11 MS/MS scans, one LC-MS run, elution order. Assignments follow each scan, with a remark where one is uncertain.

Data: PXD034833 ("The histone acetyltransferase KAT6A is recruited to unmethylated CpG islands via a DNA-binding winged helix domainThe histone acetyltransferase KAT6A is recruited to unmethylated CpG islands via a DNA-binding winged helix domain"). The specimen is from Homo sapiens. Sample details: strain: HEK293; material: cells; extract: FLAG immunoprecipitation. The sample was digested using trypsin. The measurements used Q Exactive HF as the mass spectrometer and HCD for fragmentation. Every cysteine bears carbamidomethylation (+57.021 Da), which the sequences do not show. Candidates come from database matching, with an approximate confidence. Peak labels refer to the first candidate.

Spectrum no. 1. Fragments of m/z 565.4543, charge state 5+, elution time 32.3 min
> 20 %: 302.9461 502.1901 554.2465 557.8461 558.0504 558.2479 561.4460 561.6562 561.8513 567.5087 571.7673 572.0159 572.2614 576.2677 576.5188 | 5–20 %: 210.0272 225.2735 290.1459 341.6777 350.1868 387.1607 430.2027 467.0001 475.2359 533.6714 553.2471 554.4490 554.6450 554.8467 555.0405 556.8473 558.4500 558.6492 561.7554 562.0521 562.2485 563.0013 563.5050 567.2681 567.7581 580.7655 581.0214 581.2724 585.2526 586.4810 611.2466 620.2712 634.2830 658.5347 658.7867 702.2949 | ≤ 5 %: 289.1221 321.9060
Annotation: nothing assigned
Best hit: unassigned

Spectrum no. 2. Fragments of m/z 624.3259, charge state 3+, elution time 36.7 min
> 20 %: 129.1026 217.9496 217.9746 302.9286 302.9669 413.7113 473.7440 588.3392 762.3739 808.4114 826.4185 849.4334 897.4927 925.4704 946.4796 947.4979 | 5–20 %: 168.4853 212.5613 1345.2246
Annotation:
y10: 946.4796
y10²⁺: 473.7440
b10: 925.4704
b9-H2O: 808.4114
a10: 897.4927
b9: 826.4185
y9: 849.4334
y6: 588.3392
b9²⁺: 413.7113
y1-H2O: 129.1026
Best hit: TQGR(+14.02)GGPASVPSSSPGTSVK
Probability: 60%

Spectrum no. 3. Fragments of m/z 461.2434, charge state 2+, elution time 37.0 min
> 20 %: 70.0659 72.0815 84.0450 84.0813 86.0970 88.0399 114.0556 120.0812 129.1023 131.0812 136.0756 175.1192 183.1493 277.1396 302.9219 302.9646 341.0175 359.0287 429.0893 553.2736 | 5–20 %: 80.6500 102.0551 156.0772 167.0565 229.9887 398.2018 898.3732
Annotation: nothing assigned
Best hit: none found

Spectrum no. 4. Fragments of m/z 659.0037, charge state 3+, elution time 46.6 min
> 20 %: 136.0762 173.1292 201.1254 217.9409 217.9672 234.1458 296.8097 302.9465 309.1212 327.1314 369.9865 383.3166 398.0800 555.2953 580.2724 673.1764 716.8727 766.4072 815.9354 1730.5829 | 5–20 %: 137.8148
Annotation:
y14²⁺: 766.4072
b3-H2O: 327.1314
y13²⁺: 716.8727
y2: 234.1458
y15²⁺: 815.9354
Best hit: ESQVVSENGQEKVVDLSK
Probability: 60%

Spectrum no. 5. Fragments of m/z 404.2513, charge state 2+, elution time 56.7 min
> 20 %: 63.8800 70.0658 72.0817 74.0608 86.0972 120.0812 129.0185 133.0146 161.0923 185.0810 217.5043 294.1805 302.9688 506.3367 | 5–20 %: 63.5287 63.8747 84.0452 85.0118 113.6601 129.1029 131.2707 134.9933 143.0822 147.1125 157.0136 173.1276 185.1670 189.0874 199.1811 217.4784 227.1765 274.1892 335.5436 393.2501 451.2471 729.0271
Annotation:
immonium L/I: 86.0972
a1: 74.0608
y2: 294.1805
a2: 161.0923
immonium V: 72.0817
immonium F: 120.0812
y4: 506.3367
y3: 393.2501
y1-H2O: 129.1029
b2: 189.0874
y1: 147.1125
IL internal: 227.1765
IL-CO internal: 199.1811
Best hit: TSILVFK
Probability: 85%
Modifications: none; Precursor mass error: -2.7 ppm

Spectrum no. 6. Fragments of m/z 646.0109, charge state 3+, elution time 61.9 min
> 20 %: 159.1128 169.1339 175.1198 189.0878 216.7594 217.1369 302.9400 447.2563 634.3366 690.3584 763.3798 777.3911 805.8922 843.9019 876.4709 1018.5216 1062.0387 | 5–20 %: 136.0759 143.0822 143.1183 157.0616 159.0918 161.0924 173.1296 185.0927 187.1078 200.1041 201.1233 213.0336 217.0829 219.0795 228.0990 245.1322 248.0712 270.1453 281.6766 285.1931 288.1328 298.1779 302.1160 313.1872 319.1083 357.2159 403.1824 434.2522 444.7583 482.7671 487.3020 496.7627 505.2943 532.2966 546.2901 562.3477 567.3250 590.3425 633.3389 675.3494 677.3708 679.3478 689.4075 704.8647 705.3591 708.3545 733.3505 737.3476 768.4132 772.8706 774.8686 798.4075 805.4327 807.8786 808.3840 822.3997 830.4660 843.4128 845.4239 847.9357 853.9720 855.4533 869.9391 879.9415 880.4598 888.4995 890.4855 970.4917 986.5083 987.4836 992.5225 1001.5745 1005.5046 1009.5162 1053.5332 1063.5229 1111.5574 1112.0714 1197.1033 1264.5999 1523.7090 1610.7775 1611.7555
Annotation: nothing assigned
Best hit: no peptide assigned

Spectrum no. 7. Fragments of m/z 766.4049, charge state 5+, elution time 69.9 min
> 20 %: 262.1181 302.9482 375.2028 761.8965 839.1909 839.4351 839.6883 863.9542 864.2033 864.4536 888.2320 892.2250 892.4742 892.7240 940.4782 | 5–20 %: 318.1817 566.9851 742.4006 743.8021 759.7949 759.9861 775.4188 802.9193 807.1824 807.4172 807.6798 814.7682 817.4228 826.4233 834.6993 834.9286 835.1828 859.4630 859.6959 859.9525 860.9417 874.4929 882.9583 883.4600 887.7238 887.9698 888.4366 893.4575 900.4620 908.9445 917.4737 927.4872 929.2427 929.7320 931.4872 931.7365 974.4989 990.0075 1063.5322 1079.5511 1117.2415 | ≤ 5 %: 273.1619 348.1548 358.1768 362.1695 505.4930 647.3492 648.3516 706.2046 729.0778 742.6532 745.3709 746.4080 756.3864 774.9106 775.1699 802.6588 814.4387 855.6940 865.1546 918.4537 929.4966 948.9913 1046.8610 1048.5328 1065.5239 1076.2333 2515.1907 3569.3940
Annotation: nothing assigned
Best hit: no peptide assigned

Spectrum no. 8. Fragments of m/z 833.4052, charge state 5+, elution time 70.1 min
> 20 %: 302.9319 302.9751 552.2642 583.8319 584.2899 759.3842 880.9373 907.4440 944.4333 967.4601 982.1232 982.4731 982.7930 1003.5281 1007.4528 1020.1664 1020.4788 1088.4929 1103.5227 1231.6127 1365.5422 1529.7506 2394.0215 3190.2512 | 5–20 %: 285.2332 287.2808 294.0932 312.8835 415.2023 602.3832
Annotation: nothing assigned
Best hit: unknown

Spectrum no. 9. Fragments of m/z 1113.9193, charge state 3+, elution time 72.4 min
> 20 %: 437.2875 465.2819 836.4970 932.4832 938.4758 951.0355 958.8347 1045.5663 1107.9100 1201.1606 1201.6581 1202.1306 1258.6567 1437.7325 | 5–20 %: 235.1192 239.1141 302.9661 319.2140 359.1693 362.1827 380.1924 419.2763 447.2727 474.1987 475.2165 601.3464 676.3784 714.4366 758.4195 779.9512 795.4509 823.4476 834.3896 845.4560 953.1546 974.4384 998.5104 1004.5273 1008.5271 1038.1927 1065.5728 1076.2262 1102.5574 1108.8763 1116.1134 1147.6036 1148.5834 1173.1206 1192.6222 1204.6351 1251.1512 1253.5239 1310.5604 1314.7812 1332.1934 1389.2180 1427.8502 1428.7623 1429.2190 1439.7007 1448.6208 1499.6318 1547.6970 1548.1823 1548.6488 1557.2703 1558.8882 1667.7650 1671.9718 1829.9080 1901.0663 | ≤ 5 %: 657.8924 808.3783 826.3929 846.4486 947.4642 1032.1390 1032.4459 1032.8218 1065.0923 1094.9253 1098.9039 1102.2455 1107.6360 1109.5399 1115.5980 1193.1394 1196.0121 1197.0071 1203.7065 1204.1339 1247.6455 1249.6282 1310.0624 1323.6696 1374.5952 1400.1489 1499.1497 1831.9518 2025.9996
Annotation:
b13: 1437.7325
b4: 465.2819
y10: 1045.5663
a4: 437.2875
y9: 932.4832
y22²⁺: 1202.1306
precursor-H2O³⁺: 1107.9100
b4-H2O: 447.2727
y7: 758.4195
y26-H2O²⁺: 1429.2190
y8: 845.4560
b7: 823.4476
b21²⁺: 1204.6351
y3-NH3: 359.1693
y29³⁺: 1076.2262
b6: 676.3784
a7: 795.4509
y28²⁺: 1557.2703
y24-H2O²⁺: 1323.6696
y22-H2O²⁺: 1193.1394
Best hit: IITHPNFNGNTLDNDIM(+15.99)LIK(+14.02)LSSPATLNSR
Probability: 85%
Modifications: oxidation on M17 and methylation on K20; Precursor mass error: +2.0 ppm

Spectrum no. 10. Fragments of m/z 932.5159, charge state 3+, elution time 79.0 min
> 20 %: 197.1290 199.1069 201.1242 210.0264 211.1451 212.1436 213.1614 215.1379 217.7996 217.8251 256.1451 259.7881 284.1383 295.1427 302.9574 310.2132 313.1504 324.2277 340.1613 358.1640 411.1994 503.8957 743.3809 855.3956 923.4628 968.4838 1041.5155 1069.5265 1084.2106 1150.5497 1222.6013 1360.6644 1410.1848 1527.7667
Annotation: nothing assigned
Best hit: no confident match

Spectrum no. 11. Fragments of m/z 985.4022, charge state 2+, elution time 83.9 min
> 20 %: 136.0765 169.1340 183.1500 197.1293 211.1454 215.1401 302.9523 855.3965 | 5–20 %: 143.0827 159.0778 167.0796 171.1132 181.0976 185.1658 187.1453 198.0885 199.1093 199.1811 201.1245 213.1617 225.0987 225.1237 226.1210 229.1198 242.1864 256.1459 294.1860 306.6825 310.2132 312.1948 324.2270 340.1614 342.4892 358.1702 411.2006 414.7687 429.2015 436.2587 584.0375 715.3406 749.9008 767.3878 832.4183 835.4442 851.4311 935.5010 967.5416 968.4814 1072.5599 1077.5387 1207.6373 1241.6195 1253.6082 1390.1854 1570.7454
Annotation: nothing assigned
Best hit: unknown